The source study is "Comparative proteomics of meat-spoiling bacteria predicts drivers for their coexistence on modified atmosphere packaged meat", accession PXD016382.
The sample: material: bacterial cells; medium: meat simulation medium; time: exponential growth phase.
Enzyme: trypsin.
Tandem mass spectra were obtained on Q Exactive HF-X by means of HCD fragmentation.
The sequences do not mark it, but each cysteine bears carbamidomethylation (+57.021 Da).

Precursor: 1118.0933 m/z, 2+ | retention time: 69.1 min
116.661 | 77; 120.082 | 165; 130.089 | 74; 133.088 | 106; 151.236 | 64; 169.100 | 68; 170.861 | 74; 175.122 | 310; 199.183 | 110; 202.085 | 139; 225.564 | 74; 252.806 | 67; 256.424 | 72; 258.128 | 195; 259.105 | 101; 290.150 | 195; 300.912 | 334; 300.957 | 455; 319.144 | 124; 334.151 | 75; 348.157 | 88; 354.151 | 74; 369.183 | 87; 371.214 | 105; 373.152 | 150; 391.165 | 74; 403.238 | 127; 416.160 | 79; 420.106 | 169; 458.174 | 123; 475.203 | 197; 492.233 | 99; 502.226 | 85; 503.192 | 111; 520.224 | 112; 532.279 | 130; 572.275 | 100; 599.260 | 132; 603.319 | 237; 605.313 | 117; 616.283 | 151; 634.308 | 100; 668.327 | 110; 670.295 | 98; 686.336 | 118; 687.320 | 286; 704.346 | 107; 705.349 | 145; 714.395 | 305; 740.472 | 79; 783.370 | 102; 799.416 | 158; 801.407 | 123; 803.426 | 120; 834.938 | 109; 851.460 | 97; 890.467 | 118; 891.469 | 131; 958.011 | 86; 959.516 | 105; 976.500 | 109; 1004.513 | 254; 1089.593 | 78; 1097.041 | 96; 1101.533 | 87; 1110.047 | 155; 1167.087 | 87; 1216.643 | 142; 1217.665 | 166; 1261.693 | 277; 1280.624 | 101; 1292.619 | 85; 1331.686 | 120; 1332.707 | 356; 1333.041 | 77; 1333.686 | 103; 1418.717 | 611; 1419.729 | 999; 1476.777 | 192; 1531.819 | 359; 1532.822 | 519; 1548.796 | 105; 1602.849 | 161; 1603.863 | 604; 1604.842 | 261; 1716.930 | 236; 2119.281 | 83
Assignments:
- y1+, 175.122
- y2+, 290.150
- y3+, 403.238
- y4+, 532.279
- y5+, 603.319
- y7+, 803.426
- y8+, 890.467
- y9+, 1004.513
- y12+, 1331.686
- y13+, 1418.717
- y14+, 1531.819
- y15+, 1602.849
- b2+, 202.085
- b4+, 373.152
- b5+, 520.224
- b7+, 704.346
- b5-NH3+, 503.192
- b6-NH3+, 616.283
- b7-H2O+, 686.336
- b7-NH3+, 687.320
- b8-H2O+, 799.416
- b11-NH3+, 1101.533
- internal-SNG, 259.105
- internal-NGF, 319.144
- Imm-F, 120.082
- y8+ isotope, 891.469
- y13+ isotope, 1419.729
- y14+ isotope, 1532.822
Rank 1: NSNGFLAISDVLNSSIAEIDR
Probability correct: 90%
Could also be: none in contention
Modified residues: none
Intensity explained: 43%
Bond coverage: 15 of 20
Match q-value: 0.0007
Observed mass: 2234.172 Da